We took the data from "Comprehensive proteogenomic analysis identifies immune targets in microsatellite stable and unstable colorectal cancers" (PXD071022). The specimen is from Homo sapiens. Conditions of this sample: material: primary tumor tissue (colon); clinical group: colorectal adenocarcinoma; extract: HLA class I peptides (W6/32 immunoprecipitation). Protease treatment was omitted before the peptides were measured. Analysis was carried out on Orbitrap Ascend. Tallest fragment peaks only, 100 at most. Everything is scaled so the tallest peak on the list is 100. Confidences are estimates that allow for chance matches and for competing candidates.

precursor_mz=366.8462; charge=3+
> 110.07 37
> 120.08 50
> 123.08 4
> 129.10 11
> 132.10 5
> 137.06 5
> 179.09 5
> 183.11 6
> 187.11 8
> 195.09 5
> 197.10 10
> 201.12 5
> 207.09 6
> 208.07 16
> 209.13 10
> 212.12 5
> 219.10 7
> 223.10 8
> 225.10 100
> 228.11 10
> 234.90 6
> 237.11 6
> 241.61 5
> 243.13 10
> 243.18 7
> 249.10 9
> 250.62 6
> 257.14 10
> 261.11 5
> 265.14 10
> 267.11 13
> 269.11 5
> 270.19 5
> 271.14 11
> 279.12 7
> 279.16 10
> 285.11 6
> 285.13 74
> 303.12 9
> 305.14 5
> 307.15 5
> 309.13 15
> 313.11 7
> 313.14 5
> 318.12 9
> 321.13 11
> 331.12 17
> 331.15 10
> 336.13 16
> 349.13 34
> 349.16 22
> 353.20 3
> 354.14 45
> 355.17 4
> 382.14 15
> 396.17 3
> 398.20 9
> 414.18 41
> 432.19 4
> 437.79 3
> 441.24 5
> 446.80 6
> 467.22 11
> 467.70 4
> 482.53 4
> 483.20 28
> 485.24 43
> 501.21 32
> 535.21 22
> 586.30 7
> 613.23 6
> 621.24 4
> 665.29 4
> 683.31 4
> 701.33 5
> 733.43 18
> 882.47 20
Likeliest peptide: FHESLSHEL
Match probability: 99%
Lower-ranked matches: -
Modifications: none
Elemental formula: C49H71N13O16
Theoretical neutral mass: 1097.5142 Da
Share of listed intensity explained: 41%
Backbone bonds with an ion: 6 of 8
Protein match: Retinol dehydrogenase 10 (RDH10, Q8IZV5)
Taxon: Homo sapiens
Precursor neutral mass: 1097.517 Da
Order not shown by the fragments: F1-H2, H7-E8
Matched peaks:
| m/z | ion |
|---|---|
| 132.10 | y1 |
| 398.20 | y3 |
| 485.24 | y4 |
| 285.13 | b2 |
| 414.18 | b3 |
| 501.21 | b4 |
| 701.33 | b6 |
| 243.13 | y2-H2O |
| 467.22 | y4-H2O |
| 396.17 | b3-H2O |
| 483.20 | b4-H2O |
| 683.31 | b6-H2O |
| 257.14 | a2 |
| 336.13 | int. HES-H2O |
| 354.14 | int. HES |
| 110.07 | immonium H |
| 120.08 | immonium F |